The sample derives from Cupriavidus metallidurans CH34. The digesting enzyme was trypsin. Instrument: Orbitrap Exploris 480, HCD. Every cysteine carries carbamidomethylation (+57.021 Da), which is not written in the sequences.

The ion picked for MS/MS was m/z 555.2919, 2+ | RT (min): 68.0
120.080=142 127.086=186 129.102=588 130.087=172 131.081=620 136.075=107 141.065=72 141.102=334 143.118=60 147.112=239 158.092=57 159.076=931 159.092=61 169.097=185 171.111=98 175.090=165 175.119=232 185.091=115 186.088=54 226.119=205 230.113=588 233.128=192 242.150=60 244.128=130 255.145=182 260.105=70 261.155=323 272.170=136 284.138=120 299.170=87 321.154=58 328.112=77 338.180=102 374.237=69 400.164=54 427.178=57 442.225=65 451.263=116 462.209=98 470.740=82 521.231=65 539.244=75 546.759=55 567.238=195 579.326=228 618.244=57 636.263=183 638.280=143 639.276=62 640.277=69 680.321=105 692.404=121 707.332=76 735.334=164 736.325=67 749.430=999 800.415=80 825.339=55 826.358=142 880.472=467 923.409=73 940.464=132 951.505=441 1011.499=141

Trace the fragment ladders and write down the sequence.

The neutral mass calculated from the precursor m/z 555.2919 and charge 2+ is 1108.569 Da.

y ions: C-terminus first, starting mass water plus a proton (19.018):
y1 175.119: +156.101 = R
y2 338.180: +163.061 = Y
y3 451.263: +113.083 = L/I
y4 579.326: +128.063 = Q
y5 692.404: +113.078 = L/I
y6 749.430: +57.026 = G
y7 880.472: +131.042 = M
y8 951.505: +71.033 = A
Delta (MH+ - last y): 158.07 = a gap, perhaps A + S, or G + T

b series, read from the N-terminus, starting from a proton (1.007):
b2 159.076: +158.069 = a gap, perhaps A + S, or G + T
b3 230.113: +71.037 = A

Putting the steps together: (158.069 Da)AMGLQLYR. This is not a full sequence. Any L could be I.

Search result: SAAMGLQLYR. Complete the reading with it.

158.069 = SA (calculated 158.069)
Whole peptide: calculated 1108.570 Da, measured 1108.569.

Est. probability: 99%
Peak annotations: 131.08 a2 | 136.08 immonium Y | 141.07 b2-18 | 143.12 GL-28 internal | 158.09 y1-17 | 159.08 b2 | 171.11 GL internal | 175.12 y1 | 230.11 b3 | 242.15 LQ internal | 260.11 AMG internal | 299.17 GLQ internal | 321.15 y2-17 | 338.18 y2 | 400.16 b5-18 | 451.26 y3 | 579.33 y4 | 692.40 y5 | 749.43 y6 | 880.47 y7 | 951.51 y8